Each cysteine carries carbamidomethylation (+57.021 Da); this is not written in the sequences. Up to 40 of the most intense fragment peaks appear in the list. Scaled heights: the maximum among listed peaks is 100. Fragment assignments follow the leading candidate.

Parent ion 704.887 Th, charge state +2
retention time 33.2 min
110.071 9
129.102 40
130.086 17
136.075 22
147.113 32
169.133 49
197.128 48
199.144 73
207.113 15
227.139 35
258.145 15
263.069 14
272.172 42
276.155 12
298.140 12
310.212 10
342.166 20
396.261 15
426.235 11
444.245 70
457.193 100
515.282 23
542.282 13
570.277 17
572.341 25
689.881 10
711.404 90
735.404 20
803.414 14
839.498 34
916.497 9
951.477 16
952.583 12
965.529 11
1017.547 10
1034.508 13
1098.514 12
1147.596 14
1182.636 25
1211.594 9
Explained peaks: 129.102 is y1-H2O; 130.086 is y1-NH3; 147.113 is y1; 169.133 is int(PV-CO); 197.128 is int(PV); 199.144 is a2; 227.139 is b2; 258.145 is y2-H2O; 276.155 is y2; 298.140 is int(PAE); 342.166 is b3; 396.261 is int(KPVA); 426.235 is y4-H2O; 444.245 is y4; 457.193 is b4; 515.282 is y5; 542.282 is a5; 570.277 is b5; 711.404 is y7; 839.498 is y8; 952.583 is y9; 965.529 is b9; 1182.636 is y11
ID: (+26.02)-SLDDIKPVAPAEK (0.85)
Calculated mass: 1407.7609 Da
Bonds covered: 9 of 12
Protein match: DUF5689 domain-containing protein (CTM62_01895, A0A2D3L4V1)

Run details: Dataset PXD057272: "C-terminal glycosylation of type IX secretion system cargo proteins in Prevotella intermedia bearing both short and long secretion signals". The sample material stems from Prevotella intermedia ATCC 25611 = DSM 20706. Conditions of this sample: strain: ATCC 25611; medium: brain-heart infusion and tryptic soy broth with hemin, vitamin K and cysteine; time: 24 h growth. Protease: trypsin. Instrument of acquisition: Orbitrap Fusion Lumos.